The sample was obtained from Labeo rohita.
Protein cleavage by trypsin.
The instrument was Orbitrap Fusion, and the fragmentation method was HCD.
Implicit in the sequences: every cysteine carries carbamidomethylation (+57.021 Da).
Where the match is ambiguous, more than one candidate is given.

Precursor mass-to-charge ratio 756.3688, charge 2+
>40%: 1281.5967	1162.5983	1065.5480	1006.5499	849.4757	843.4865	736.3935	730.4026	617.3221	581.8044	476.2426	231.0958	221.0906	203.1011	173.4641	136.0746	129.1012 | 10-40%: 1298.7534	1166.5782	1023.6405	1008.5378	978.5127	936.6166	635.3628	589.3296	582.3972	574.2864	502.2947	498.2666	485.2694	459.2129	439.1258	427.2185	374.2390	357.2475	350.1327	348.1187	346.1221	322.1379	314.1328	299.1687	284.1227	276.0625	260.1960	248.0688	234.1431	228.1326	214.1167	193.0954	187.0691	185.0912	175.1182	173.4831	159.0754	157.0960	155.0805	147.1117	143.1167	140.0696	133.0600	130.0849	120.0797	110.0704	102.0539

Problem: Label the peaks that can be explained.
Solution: immonium E 102.0539, immonium F 120.0797, y1-H2O+ 129.1012, y1-NH3+ 130.0849, immonium Y 136.0746, y1+ 147.1117, internal-PS-CO 157.0960, internal-GE-CO 159.0754, internal-PS 185.0912, internal-GE 187.0691, a2+ 193.0954, b2+ 221.0906, internal-IN 228.1326, y2+ 234.1431, internal-GEP 284.1227, internal-EPS 314.1328, a3+ 322.1379, b3+ 350.1327, internal-PSEI 427.2185, y4-NH3+ 459.2129, y4+ 476.2426, internal-PSEIF 574.2864, y10++ 581.8044, y5+ 589.3296, y6+ 736.3935, y7+ 849.4757, y8+ 978.5127, y9+ 1065.5480, y10+ 1162.5983

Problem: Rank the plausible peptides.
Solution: YGEPSEIFINQSK
Match probability: 90%
Likely co-fragmented peptide: TEDCYLLDQGGIK, 2+, precursor 756.36. Ions: b2+ 231.0958, y2+ 260.1960, b3+ 346.1221, y4+ 374.2390, y5+ 502.2947, y6+ 617.3221, y7+ 730.4026, y8+ 843.4865, y9+ 1006.5499, y10+ 1166.5782, y11+ 1281.5967